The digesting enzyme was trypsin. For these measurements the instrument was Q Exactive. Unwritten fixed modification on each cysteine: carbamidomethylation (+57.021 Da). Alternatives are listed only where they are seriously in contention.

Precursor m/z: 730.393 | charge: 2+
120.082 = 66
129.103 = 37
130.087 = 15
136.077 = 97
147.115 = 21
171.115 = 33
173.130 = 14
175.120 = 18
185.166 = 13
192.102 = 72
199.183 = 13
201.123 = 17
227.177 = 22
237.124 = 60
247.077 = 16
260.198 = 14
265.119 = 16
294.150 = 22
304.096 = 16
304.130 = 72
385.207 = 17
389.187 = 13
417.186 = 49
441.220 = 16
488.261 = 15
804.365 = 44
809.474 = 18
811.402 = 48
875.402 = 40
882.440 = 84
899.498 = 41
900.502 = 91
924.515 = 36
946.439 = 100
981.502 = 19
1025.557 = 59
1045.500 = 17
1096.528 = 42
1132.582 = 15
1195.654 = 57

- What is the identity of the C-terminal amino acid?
  K, lysine.

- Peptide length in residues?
  Number of residues: 13.

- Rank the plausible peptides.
    YTGLTDSYLSVLK (0.99)

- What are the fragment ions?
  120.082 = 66 unassigned
129.103 = 37 y1-H2O+
130.087 = 15 y1-NH3+
136.077 = 97 imm(Y)
147.115 = 21 y1+
171.115 = 33 unassigned
173.130 = 14 unassigned
175.120 = 18 unassigned
185.166 = 13 unassigned
192.102 = 72 unassigned
199.183 = 13 unassigned
201.123 = 17 unassigned
227.177 = 22 unassigned
237.124 = 60 a2+
247.077 = 16 unassigned
260.198 = 14 y2+
265.119 = 16 b2+
294.150 = 22 a3+
304.096 = 16 unassigned
304.130 = 72 b3-H2O+
385.207 = 17 unassigned
389.187 = 13 unassigned
417.186 = 49 unassigned
441.220 = 16 unassigned
488.261 = 15 unassigned
804.365 = 44 unassigned
809.474 = 18 y7+
811.402 = 48 unassigned
875.402 = 40 unassigned
882.440 = 84 unassigned
899.498 = 41 unassigned
900.502 = 91 unassigned
924.515 = 36 y8+
946.439 = 100 unassigned
981.502 = 19 unassigned
1025.557 = 59 y9+
1045.500 = 17 unassigned
1096.528 = 42 unassigned
1132.582 = 15 unassigned
1195.654 = 57 y11+

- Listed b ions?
  b2.

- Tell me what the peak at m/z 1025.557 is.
  It is y9+ at m/z 1025.557: the last 9 residues (TDSYLSVLK), charge 1+.

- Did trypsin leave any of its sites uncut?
  None.

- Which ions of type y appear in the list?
  y1, y2, y7, y8, y9 and y11.